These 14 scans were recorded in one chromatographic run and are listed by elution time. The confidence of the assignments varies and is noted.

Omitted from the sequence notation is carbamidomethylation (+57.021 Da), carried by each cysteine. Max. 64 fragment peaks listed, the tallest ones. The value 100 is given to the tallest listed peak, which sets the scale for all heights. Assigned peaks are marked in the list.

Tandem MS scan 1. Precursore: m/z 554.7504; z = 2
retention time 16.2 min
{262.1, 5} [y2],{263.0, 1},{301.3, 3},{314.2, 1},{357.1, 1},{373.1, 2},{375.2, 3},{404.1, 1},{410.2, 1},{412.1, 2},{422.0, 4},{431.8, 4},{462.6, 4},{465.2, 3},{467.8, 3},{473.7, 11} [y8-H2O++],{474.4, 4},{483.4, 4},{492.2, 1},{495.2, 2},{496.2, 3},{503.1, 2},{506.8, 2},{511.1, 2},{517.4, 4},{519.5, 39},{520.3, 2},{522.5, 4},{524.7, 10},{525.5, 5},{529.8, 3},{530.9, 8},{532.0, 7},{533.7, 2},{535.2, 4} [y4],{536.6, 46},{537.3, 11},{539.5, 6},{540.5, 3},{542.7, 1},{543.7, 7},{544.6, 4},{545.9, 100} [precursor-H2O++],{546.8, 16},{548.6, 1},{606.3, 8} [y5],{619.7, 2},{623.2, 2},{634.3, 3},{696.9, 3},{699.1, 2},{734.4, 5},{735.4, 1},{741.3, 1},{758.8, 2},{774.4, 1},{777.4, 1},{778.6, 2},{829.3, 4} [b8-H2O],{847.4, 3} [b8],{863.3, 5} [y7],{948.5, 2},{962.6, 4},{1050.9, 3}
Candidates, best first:
1. SGTEQACIDK (0.99)
Calculated mass: 1107.4866 Da
Observed mass: 1107.486 Da

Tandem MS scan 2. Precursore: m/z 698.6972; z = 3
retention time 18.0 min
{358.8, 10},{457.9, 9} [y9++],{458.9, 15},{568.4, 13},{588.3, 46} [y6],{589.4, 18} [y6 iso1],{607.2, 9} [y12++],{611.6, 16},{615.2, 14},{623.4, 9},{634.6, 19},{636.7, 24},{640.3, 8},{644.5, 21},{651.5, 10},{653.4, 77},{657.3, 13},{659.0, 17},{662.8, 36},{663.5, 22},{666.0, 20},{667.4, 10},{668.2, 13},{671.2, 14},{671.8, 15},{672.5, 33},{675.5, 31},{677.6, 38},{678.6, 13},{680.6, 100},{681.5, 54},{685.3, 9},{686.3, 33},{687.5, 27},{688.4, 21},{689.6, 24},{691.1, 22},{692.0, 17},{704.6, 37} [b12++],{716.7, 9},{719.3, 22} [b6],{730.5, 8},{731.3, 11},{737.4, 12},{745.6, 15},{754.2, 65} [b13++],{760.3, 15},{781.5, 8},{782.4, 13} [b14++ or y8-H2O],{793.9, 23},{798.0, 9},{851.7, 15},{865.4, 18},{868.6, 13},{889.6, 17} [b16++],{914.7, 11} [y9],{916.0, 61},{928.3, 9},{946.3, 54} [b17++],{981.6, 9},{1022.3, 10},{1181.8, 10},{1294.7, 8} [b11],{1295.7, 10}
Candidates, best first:
1. VFDDEIYNALNLVGDVLGK (0.90)
Calculated mass: 2093.0681 Da
Observed mass: 2093.070 Da

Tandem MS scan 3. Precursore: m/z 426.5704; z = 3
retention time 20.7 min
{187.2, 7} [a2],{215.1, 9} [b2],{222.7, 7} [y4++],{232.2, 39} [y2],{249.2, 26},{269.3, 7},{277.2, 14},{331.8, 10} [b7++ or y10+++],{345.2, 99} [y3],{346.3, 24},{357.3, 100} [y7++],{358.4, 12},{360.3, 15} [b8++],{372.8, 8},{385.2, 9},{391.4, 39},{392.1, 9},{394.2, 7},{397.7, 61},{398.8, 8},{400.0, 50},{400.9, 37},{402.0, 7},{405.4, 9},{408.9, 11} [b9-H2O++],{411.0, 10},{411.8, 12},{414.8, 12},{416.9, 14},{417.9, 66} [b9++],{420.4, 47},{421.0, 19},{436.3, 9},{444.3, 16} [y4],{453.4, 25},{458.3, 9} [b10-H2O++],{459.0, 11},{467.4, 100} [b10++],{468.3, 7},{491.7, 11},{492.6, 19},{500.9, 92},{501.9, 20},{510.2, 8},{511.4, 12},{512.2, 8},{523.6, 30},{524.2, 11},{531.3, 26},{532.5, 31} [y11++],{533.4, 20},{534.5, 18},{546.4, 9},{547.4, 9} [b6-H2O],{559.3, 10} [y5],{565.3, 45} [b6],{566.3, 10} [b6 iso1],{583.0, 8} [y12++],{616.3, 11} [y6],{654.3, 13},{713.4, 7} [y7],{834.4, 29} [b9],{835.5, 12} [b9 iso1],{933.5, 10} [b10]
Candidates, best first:
1. LTAHAAPGDVIGR (0.99)
Calculated mass: 1276.6888 Da
Observed mass: 1276.689 Da

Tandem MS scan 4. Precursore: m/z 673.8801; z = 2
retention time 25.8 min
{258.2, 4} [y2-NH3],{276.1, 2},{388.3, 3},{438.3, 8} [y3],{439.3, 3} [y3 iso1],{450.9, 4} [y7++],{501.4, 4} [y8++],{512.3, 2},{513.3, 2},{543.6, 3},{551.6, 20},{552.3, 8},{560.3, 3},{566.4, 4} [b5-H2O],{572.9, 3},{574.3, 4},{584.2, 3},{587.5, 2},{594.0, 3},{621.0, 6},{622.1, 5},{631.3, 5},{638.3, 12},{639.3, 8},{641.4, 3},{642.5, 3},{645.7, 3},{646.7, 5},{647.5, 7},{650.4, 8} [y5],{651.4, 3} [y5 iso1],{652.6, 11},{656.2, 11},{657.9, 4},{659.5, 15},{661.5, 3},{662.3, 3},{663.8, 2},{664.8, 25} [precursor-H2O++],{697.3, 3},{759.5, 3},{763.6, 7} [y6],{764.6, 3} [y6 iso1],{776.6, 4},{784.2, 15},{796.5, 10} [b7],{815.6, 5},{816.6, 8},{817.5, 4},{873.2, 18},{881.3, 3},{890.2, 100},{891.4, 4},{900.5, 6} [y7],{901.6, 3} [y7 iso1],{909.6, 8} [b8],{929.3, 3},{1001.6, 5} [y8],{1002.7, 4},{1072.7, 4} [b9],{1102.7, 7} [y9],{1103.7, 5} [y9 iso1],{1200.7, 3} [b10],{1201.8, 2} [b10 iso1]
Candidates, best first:
1. MLTTHLVLYQK (0.99)
Calculated mass: 1345.7428 Da
Observed mass: 1345.746 Da

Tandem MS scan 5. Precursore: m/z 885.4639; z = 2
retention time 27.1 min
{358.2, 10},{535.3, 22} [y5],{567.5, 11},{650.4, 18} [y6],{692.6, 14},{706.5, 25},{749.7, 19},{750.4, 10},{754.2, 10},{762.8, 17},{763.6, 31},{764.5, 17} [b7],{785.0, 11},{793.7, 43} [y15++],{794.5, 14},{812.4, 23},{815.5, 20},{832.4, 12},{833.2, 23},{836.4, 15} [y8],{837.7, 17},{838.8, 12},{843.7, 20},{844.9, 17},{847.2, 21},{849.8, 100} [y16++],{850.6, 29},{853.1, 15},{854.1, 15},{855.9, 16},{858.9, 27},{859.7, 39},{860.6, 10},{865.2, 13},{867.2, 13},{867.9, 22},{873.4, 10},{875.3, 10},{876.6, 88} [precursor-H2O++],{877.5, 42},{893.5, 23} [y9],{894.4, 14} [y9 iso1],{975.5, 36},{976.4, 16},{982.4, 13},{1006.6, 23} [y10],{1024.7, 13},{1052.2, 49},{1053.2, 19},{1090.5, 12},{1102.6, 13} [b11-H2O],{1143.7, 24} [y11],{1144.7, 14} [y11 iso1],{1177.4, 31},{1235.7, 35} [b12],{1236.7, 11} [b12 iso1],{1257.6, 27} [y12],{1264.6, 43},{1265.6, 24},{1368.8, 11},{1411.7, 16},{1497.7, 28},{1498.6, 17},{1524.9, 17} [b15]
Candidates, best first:
1. ALSLQNHLGSVDMASVK (0.50)
2. ALSIQNHLGSVDMASVK (0.50)
The sequence fits with Ile and with Leu.
Observed mass: 1768.913 Da

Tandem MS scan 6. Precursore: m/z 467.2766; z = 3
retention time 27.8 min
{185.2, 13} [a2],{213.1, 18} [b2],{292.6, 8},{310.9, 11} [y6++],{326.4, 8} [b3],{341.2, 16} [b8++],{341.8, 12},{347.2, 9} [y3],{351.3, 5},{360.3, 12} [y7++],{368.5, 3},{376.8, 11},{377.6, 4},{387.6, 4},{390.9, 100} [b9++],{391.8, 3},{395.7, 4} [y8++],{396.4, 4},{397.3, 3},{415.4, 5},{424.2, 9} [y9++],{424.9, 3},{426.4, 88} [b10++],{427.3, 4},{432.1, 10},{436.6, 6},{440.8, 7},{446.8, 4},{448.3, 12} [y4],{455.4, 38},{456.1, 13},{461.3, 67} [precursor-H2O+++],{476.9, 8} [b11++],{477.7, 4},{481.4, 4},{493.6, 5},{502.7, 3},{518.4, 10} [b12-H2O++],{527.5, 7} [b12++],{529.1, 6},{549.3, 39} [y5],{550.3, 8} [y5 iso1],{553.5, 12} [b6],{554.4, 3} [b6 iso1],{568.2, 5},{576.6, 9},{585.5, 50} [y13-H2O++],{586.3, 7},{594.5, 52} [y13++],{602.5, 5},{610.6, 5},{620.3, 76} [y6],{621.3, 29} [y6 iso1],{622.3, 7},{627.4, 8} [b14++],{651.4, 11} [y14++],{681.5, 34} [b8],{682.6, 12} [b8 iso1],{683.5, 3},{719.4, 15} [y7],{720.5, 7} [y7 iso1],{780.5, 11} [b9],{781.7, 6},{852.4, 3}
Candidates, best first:
1. VLLAGVGAVATTAEK (0.99)
Calculated mass: 1398.8082 Da
Observed mass: 1398.808 Da

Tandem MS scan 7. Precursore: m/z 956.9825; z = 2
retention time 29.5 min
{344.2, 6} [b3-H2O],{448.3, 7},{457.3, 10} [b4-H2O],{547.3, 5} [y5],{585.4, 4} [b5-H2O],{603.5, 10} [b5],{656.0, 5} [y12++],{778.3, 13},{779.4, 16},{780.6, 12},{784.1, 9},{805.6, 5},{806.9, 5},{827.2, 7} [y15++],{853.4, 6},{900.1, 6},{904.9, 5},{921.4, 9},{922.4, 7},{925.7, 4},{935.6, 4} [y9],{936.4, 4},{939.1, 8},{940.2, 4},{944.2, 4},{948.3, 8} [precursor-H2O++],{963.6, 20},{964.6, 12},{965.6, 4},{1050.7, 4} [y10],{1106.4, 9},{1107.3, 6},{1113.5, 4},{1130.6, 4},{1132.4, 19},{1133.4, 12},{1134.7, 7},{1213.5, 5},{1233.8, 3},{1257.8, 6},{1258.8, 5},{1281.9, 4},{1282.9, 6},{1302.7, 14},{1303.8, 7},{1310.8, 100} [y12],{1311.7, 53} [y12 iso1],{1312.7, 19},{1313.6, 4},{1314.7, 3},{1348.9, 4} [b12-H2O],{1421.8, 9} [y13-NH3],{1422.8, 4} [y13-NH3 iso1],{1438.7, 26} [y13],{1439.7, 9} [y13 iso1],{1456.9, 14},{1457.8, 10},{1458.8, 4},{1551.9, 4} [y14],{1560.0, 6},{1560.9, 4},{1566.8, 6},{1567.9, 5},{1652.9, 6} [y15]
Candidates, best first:
1. M(ox)ITIQPYDSTSISAIEK (0.99)
Calculated mass: 1911.9499 Da
Observed mass: 1911.950 Da

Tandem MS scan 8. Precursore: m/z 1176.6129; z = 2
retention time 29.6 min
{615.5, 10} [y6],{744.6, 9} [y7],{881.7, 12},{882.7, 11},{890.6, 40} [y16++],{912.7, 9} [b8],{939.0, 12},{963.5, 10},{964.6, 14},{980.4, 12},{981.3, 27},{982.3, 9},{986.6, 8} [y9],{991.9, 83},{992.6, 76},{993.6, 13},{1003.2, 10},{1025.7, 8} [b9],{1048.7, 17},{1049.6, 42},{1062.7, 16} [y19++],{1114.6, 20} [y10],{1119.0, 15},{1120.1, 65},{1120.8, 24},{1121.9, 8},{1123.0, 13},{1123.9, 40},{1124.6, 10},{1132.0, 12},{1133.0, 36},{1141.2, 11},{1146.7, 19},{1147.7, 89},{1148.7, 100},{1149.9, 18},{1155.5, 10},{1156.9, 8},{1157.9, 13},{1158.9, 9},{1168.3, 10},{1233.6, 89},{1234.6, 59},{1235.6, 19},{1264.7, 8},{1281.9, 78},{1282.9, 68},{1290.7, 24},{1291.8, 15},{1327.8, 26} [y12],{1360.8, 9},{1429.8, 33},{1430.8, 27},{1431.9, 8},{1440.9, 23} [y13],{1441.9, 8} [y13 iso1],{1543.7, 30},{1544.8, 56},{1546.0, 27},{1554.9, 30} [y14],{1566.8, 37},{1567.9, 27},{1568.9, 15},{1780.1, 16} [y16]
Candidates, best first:
1. DITENPKNLNVQELEAAQLGR (0.90)
Calculated mass: 2351.2081 Da
Observed mass: 2351.211 Da

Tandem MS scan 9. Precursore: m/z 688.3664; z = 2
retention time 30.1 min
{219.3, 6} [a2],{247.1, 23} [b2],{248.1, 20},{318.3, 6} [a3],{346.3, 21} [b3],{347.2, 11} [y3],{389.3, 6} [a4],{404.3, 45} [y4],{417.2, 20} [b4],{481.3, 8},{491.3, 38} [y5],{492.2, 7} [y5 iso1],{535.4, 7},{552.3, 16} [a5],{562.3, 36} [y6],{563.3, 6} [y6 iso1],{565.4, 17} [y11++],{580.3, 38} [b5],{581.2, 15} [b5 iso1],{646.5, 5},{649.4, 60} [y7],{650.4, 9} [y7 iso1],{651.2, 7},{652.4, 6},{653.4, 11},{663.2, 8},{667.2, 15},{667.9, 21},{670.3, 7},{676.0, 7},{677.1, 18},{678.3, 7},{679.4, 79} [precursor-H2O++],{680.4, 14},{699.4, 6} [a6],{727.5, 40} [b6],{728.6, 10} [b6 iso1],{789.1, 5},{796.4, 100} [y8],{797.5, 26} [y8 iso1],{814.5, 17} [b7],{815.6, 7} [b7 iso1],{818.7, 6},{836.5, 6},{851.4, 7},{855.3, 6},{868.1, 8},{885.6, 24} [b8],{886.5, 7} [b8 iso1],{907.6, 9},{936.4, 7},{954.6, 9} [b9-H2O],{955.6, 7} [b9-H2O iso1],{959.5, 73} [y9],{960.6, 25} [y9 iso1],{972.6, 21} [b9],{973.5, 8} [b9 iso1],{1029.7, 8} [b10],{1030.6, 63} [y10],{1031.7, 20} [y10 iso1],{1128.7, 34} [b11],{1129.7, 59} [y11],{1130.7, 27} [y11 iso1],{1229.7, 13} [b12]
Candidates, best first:
1. VFVAYFSASGVTK (0.99)
Calculated mass: 1374.7184 Da
Observed mass: 1374.718 Da

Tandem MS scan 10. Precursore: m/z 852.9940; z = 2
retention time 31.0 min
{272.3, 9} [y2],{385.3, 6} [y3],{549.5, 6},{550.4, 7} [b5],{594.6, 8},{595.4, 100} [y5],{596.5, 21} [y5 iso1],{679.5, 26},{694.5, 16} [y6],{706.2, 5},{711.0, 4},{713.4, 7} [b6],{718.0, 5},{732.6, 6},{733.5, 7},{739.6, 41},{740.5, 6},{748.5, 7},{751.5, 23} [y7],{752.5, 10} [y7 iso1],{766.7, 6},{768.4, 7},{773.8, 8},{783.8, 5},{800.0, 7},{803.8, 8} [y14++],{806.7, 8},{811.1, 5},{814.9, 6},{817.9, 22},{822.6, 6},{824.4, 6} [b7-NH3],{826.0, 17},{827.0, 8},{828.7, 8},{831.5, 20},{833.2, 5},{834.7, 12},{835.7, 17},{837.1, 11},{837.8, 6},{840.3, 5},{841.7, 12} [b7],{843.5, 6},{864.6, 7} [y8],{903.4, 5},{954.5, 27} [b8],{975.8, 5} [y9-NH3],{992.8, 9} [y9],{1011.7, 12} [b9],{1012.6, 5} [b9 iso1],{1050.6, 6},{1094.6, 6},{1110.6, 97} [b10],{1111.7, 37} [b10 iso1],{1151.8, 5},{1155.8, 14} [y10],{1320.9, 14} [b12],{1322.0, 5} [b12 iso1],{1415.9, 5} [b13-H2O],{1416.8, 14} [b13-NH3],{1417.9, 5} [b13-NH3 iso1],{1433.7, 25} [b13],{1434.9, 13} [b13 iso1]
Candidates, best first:
1. VAHELYQLGVPIIPR (0.99)
Calculated mass: 1703.9723 Da
Observed mass: 1703.973 Da

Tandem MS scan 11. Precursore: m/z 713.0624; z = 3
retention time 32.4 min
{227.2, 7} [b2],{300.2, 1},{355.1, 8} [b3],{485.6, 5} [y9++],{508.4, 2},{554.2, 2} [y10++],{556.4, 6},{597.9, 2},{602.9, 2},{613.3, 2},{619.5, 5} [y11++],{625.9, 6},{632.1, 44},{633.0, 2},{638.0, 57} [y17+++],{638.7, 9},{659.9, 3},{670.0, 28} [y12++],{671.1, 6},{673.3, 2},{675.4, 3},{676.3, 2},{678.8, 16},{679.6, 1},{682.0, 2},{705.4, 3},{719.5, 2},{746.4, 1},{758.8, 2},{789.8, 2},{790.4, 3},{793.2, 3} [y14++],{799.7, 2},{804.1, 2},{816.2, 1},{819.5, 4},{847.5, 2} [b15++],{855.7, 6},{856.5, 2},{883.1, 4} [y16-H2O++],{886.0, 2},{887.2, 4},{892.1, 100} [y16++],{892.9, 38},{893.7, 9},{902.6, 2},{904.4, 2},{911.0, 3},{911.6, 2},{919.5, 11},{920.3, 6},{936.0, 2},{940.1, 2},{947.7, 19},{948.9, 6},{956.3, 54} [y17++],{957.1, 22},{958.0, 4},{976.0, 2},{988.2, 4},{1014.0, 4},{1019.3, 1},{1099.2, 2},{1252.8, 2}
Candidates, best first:
1. LIQPTFVTMHPVEISPLSK (0.99)
Calculated mass: 2136.1653 Da
Observed mass: 2136.165 Da

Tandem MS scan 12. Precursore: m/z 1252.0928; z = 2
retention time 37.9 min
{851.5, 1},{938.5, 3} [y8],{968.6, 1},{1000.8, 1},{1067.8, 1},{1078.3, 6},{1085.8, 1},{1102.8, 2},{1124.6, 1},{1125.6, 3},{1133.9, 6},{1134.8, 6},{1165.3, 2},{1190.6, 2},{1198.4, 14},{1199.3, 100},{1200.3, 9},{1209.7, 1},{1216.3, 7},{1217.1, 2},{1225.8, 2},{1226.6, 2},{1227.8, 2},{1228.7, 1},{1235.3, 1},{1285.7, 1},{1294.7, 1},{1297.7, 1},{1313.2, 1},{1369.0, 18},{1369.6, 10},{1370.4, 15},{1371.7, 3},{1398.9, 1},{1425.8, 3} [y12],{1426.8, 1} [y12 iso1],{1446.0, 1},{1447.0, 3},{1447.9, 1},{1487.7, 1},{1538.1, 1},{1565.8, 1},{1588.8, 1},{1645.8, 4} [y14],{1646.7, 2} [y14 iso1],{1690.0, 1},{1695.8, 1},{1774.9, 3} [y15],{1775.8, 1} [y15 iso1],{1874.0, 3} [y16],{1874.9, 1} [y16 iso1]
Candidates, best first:
1. GYQPAIVEGYMENLSYEAIEAR (0.90)
Calculated mass: 2502.1737 Da
Observed mass: 2502.171 Da

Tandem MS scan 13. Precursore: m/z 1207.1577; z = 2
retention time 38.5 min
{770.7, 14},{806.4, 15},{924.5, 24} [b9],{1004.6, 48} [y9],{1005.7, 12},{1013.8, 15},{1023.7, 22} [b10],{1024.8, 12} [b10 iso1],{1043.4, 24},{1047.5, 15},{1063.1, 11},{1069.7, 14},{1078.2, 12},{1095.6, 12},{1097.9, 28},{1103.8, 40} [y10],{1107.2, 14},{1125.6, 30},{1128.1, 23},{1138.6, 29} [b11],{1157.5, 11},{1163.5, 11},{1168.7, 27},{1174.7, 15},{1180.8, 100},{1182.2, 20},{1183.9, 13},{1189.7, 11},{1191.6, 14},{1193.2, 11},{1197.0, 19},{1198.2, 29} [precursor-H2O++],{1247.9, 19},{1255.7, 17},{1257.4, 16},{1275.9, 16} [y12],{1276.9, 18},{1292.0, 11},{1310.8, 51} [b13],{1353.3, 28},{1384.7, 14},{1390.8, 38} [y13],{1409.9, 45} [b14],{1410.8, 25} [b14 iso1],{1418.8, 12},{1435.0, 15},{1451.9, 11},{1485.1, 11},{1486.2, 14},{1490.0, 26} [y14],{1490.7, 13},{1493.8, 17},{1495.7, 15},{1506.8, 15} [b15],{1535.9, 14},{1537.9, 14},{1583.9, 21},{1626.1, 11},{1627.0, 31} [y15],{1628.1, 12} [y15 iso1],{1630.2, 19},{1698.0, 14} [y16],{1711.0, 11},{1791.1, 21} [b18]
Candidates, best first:
1. AFLGTLLAHVDGDVPNGIIYLSK (0.90)
Calculated mass: 2412.3053 Da
Observed mass: 2412.301 Da

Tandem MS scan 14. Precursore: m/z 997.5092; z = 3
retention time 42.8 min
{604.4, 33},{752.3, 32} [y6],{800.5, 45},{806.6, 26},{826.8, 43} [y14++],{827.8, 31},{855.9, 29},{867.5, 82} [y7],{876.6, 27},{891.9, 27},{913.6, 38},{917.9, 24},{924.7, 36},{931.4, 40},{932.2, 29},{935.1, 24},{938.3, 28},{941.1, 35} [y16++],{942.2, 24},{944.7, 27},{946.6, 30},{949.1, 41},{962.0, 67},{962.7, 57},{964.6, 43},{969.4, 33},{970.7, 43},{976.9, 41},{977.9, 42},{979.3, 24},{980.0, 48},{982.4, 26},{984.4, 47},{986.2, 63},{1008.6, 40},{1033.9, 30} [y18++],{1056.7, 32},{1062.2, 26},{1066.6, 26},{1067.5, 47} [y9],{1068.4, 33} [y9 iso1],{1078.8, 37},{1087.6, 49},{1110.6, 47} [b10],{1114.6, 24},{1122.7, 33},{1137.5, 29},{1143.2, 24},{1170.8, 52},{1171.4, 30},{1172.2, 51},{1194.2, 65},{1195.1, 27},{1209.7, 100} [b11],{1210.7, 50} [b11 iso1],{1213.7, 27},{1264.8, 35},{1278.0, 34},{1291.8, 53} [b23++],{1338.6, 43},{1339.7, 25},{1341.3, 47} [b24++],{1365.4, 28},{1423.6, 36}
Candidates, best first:
1. VIQLLDEIGEVEPIFEVEADEDVVYK (0.90)
Calculated mass: 2989.5060 Da
Observed mass: 2989.506 Da

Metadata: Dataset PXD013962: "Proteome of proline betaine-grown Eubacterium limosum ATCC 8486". The material is from Eubacterium limosum. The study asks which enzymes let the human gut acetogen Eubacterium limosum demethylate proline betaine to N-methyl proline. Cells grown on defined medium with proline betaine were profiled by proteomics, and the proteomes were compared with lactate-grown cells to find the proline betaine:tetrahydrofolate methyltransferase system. The sample: strain: ATCC 8486; material: cells; medium: defined medium with 50 mM proline betaine; treatment: growth substrate proline betaine. enzyme=trypsin. Instrument for these spectra: Orbitrap Fusion. Fragment masses are of low resolution, good to about 0.5 m/z.